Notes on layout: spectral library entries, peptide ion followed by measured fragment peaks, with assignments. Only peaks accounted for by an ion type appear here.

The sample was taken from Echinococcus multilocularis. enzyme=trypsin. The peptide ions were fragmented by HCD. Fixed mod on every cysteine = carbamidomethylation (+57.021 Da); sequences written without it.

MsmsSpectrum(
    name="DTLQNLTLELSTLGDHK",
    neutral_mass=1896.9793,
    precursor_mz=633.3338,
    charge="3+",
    mzs=np.array([147.113, 189.087, 199.072, 217.082, 266.160, 284.175, 312.154, 356.192, 440.214, 456.218, 569.305, 670.349, 757.385, 852.449, 870.464, 981.491, 999.506, 1112.587, 1213.630]),
    intensities=np.array([0.27, 1.00, 0.40, 0.81, 0.40, 0.72, 0.58, 0.29, 0.27, 0.55, 0.29, 0.43, 0.97, 0.19, 0.67, 0.19, 0.70, 0.41, 0.41]),
    assignment=["y1+", "a2+", "b2-H2O+", "b2+", "y2-H2O+", "y2+", "b3-H2O+", "int. LQN", "b4-H2O+", "y4+", "y5+", "y6+", "y7+", "y8-H2O+", "y8+", "y9-H2O+", "y9+", "y10+", "y11+"]
)
ID confidence: 99%

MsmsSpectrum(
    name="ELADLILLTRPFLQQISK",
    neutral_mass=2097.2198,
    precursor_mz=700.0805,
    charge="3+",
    mzs=np.array([147.113, 187.071, 199.181, 201.124, 215.139, 216.136, 225.124, 227.176, 229.119, 234.145, 243.134, 257.124, 296.161, 300.155, 342.202, 347.229, 411.187, 413.241, 429.199, 455.286, 458.264, 475.288, 484.326, 524.272, 603.345, 609.354, 637.353, 665.894, 713.928, 722.438, 778.979, 835.518, 893.042, 960.553, 1217.691, 1330.791]),
    intensities=np.array([0.25, 0.16, 0.22, 0.12, 1.00, 0.14, 0.18, 0.19, 0.11, 0.50, 0.26, 0.05, 0.19, 0.30, 0.11, 0.14, 0.67, 0.12, 0.07, 0.05, 0.06, 0.08, 0.05, 0.19, 0.07, 0.11, 0.05, 0.19, 0.05, 0.49, 0.24, 0.09, 0.11, 0.17, 0.10, 0.08]),
    assignment=["y1+", "int. AD", "int. LI-CO", "int. IS", "a2+", "y2-H2O+", "b2-H2O+", "int. LI", "int. DL", "y2+", "b2+", "int. QQ", "b3-H2O+", "int. LAD", "int. DLI", "y3+", "b4-H2O+", "int. LADL", "b4+", "int. DLIL", "y4-NH3+", "y4+", "int. LLTR", "b5-H2O+", "y5+", "y10++", "b6-H2O+", "y11++", "y12-NH3++", "y12++", "y13++", "y14++", "y15++", "y8+", "y10+", "y11+"]
)
ID confidence: 99%

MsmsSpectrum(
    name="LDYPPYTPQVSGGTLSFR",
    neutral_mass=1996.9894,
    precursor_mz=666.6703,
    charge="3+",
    mzs=np.array([175.119, 198.124, 201.123, 215.139, 226.118, 229.118, 233.129, 261.124, 305.161, 325.188, 358.176, 362.172, 392.185, 409.219, 459.223, 489.238, 517.272, 522.309, 574.803, 586.284, 680.370, 684.335, 737.395, 794.903, 803.912, 806.415, 822.399, 824.425, 850.398, 923.494, 1034.526, 1051.543, 1148.603]),
    intensities=np.array([0.32, 0.12, 0.16, 0.08, 0.59, 0.19, 0.15, 0.15, 0.06, 0.10, 0.15, 0.07, 0.09, 0.20, 0.23, 0.06, 0.06, 0.08, 0.07, 0.06, 0.20, 0.17, 0.57, 0.08, 0.13, 0.12, 0.07, 1.00, 0.10, 0.54, 0.06, 0.12, 0.27]),
    assignment=["y1+", "int. PQ-CO", "a2+", "int. TL", "int. PQ", "b2+", "int. YP-CO", "int. YP", "y2-NH3+", "int. PQV", "int. YPP", "int. PYT", "b3+", "y3+", "int. PPYT", "b4+", "y10-H2O++", "y4+", "y11++", "b5+", "y6+", "int. PPYTPQ", "y7+", "y15-H2O++", "y15++", "y8-H2O+", "a7+", "y8+", "b7+", "y9+", "y10-NH3+", "y10+", "y11+"]
)
ID confidence: 99%